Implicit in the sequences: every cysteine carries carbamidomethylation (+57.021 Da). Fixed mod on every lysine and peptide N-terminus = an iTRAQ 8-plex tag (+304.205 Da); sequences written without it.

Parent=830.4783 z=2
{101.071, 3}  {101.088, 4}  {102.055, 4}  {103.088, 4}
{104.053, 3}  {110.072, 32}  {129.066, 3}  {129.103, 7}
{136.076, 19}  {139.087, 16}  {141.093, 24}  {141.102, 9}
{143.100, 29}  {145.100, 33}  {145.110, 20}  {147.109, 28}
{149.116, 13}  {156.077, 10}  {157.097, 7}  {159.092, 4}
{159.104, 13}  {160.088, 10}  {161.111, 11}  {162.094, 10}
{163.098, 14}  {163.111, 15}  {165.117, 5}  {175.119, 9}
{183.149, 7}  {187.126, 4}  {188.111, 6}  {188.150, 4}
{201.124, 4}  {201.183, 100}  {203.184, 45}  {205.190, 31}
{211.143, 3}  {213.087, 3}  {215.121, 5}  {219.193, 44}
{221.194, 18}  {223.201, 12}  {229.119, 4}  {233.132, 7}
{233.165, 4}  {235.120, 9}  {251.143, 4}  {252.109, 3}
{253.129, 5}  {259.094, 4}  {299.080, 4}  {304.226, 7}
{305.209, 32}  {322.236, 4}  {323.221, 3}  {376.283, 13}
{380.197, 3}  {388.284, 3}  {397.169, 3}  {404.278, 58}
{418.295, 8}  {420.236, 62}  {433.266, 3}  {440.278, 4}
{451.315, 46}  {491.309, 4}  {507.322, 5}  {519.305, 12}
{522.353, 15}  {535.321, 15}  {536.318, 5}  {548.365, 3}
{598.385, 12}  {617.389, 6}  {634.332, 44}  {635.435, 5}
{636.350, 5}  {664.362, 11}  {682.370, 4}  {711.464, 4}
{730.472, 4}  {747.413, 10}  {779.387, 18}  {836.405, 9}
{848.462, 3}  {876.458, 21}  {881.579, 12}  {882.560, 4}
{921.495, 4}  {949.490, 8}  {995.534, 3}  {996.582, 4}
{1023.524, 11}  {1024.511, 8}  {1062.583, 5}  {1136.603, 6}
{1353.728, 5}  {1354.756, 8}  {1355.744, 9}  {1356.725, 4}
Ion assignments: y1 (451.32), y2 (598.39), y3 (711.46), y5 (881.58), b1 (404.28), b2 (535.32), b3 (664.36), b4 (779.39), b5 (836.41), b6 (949.49), b7 (1062.58), a1 (376.28), a2 (507.32), a6 (921.50), immonium E (102.06), immonium M (104.05), whole tag (305.21)
Match: VMEN(+0.98)GLLFK (almost certain)
Mods: deamidation on N4
Formula: C62[13C]14H126N16[15N]2O20S
Theoretical neutral mass: 1658.9527 Da
Matched intensity: 21%
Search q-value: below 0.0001
Protein: Glycerol-3-phosphate dehydrogenase 1-like protein (GPD1L, Q8N335)
Observed mass: 1658.942 Da

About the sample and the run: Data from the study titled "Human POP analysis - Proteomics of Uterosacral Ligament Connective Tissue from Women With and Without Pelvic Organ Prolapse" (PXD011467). organism=Homo sapiens. Recorded for this sample: material: uterosacral ligament connective tissue. Protease for the digest: trypsin. Tandem mass spectra were obtained on Q Exactive.